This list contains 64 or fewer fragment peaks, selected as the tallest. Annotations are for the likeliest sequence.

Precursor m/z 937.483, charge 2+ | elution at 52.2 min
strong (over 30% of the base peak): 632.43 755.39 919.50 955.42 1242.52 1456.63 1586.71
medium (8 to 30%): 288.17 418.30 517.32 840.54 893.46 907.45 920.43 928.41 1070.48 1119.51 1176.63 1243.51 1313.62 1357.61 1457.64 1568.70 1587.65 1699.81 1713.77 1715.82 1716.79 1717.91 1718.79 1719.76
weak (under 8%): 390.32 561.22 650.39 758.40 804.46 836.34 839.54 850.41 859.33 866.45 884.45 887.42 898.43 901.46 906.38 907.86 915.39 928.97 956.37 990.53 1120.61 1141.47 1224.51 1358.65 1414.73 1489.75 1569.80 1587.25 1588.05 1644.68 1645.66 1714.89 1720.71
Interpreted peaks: 288.17 is y2, 561.22 is y5, 755.39 is y7, 884.45 is y8, 955.42 is y9, 1070.48 is y10, 1141.47 is y11, 1242.52 is y12, 1357.61 is y13, 1456.63 is y14, 418.30 is b1, 517.32 is b2, 632.43 is b3, 804.46 is b5, 919.50 is b6, 990.53 is b7, 1119.51 is b8, 1176.63 is b9, 1313.62 is b10, 1414.73 is b11, 1586.71 is b13, 1699.81 is b14, 850.41 is b14++, 866.45 is y8-H2O, 1224.51 is y12-H2O, 901.46 is b6-H2O, 1568.70 is b13-H2O, 390.32 is a1, 928.41 is p-H2O++, 920.43 is b6 iso1, 956.37 is y9 iso1, 1120.61 is b8 iso1, 1243.51 is y12 iso1, 1358.65 is y13 iso1, 1457.64 is y14 iso1, 1569.80 is b13-H2O iso1
Candidate: [TMTpro]-LVDTADAEGHTGDIR
Conf.: 99%
Formula: C72[13C]7H129N21[15N]2O29
Bonds covered: 13 of 14
Organism: Streptomyces formicae
Stretches of unproven order: G12-D13

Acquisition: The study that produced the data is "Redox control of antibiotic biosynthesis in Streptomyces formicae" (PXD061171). The origin of the sample is Streptomyces formicae. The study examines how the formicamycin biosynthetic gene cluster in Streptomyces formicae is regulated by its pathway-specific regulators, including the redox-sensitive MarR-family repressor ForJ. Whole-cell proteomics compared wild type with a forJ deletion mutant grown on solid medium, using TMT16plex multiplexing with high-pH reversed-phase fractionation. Recorded for this sample: material: whole-cell biomass; medium: SFM agar; time: 5 days growth. Enzyme used for proteolysis: trypsin. The spectra come from Orbitrap Eclipse, and fragmentation was by CID. Fragment tolerance: 0.5 m/z.